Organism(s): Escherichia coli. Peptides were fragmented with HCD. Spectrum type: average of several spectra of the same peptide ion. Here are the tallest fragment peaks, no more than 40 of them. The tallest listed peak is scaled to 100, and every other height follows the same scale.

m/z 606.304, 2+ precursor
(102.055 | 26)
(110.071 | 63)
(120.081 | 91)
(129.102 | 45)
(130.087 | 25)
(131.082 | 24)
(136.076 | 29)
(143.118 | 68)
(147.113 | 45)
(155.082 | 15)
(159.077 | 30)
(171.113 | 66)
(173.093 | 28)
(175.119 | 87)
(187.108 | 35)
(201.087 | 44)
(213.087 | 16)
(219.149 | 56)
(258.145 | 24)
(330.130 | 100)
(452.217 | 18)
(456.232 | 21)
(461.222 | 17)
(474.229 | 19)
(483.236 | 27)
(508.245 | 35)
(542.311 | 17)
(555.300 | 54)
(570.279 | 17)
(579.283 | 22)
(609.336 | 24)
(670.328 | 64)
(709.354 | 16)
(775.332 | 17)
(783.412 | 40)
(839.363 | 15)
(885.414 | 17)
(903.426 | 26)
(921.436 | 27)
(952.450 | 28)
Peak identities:
m/z 175.119: y1 +R
m/z 456.232: y4 +SGH
m/z 555.300: y5 +V
m/z 670.328: y6 +N[+0.9840]
m/z 783.412: y7 +L
m/z 330.130: b3 +VDD
m/z 187.108: a2
m/z 110.071: imm(H)
Assignment: VDDVLN[+0.9840]VSGHR
Confidence: 0.99
Monoisotopic mass: 1210.5942 Da
Cleavages seen: 6 of 10
Species: Escherichia coli
Order taken from the database: V1-D3, S8-H10